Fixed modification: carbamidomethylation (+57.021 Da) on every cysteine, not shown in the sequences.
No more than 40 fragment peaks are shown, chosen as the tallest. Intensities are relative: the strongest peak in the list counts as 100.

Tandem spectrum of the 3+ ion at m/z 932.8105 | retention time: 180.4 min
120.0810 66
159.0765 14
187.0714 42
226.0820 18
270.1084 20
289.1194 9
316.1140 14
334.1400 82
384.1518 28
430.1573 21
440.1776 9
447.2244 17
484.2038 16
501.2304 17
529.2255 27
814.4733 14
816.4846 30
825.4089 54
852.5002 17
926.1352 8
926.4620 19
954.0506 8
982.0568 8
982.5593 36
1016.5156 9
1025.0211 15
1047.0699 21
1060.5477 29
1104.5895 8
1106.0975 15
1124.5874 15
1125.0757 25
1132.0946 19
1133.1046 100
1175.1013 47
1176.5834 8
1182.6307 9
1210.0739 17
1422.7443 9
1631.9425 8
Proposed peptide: DAFITQAQEQQIELLEIPEHSDIK via the M+1 peak (0.90)
Molecular formula: C123H195N31O43 | Monoisotopic mass: 2794.4025 Da | Explained intensity: 42% | Backbone bonds with an ion: 8 of 23 | Source protein: CWF19-like protein 1 (CWF19L1, Q69YN2) | Location: 434-457 | Protein's organism: Homo sapiens | Neutral mass: 2795.410 Da (M+1 peak) | Residues the ladder does not order: D1-A2, Q8-I12, E13-I17, P18-K24
Ions assigned:
120.0810 66 immonium F
159.0765 14 a2
187.0714 42 b2
226.0820 18 unknown
270.1084 20 unknown
289.1194 9 unknown
316.1140 14 unknown
334.1400 82 b3
384.1518 28 unknown
430.1573 21 unknown
440.1776 9 unknown
447.2244 17 b4
484.2038 16 unknown
501.2304 17 unknown
529.2255 27 unknown
814.4733 14 unknown
816.4846 30 unknown
825.4089 54 y7
852.5002 17 unknown
926.1352 8 unknown
926.4620 19 unknown
954.0506 8 unknown
982.0568 8 unknown
982.5593 36 unknown
1016.5156 9 y17-NH3^2+
1025.0211 15 y17^2+
1047.0699 21 unknown
1060.5477 29 y18^2+
1104.5895 8 unknown
1106.0975 15 unknown
1124.5874 15 y19^2+
1125.0757 25 unknown
1132.0946 19 unknown
1133.1046 100 unknown
1175.1013 47 y20^2+
1176.5834 8 unknown
1182.6307 9 unknown
1210.0739 17 unknown
1422.7443 9 y12
1631.9425 8 unknown

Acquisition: The specimen is from Homo sapiens. Digestion: trypsin. The technique used to fragment the peptides was HCD.